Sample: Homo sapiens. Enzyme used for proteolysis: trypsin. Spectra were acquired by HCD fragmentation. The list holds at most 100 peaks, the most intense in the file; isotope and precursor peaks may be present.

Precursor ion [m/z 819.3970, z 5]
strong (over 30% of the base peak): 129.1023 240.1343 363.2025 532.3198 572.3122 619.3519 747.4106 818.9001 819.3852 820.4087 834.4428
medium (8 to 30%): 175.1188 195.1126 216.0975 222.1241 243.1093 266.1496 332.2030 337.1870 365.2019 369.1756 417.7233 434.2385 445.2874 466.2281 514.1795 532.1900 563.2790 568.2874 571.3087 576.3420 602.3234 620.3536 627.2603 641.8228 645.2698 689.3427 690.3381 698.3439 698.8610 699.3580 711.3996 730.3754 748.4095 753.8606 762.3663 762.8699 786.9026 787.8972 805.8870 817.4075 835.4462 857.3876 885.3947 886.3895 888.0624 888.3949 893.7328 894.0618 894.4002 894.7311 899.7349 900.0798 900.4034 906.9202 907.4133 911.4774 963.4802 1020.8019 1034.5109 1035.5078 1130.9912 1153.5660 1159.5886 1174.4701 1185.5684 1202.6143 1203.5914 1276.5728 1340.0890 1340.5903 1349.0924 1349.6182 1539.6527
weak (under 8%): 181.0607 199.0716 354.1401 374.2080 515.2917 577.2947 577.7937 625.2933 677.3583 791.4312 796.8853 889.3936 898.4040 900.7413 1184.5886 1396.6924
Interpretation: EKPKEVAENQQNQSSDPEEEKGSQPPPAAESQSSLR[Deamidated]R [0.90]; or EKPKEVAENQQNQSSDPEEEKGSQPPPAAESQSSLRR[Deamidated] [0.10]
Mods: citrullination on R36
Chemical formula: C167H270N52O68
Calculated mass: 4091.9268 Da
Explained intensity: 65%
Organism: Homo sapiens
Marked peaks (best match): 619.35: y5, 834.44: y7, 240.13: b2-H2O, 747.41: y6, 532.32: y4, 819.39: p^5+, 363.20: int PPPA, 900.08: y25^3+, 620.35: y5 M+1, 698.86: y13^2+, 1202.61: y11, 835.45: y7 M+1, 445.29: y3, 906.92: b16^2+, 1349.62: y25^2+, 175.12: y1, 963.48: y8, 434.24: int PPPAA, 243.11: int NQ, 563.28: int PPPAAE, 641.82: y12-NH3^2+, 466.23: int PPAAE, 698.34: b12^2+, 690.34: y13-NH3^2+, 730.38: y6-NH3, 1153.57: b10, 602.32: y5-NH3, 337.19: b3-H2O, 1349.09: b24^2+, 216.10: int QS, 805.89: b14^2+, 762.87: b13^2+ M+1, 195.11: int PP, 817.41: y7-NH3, 911.48: b8, 369.18: int PAAE, 1185.57: y11-NH3, 417.72: y7^2+, 1340.59: b24-H2O^2+ M+1, 762.37: b13^2+, 266.15: int PPA, 753.86: b13-NH3^2+, 899.73: b24^3+, 568.29: b10-H2O^2+, 1276.57: b23-NH3^2+, 711.40: b6, 365.20: y6-H2O^2+, 689.34: b12-H2O^2+, 748.41: y6 M+1, 1034.51: y9, 699.36: y13^2+ M+1, 332.20: y2, 1340.09: b24-H2O^2+, 374.21: y6^2+, 898.40: b16-NH3^2+, 1396.69: y13, 796.89: b14-H2O^2+, 515.29: y4-NH3, 577.79: b10^2+ M+1, 577.29: b10^2+, 1184.59: y11-H2O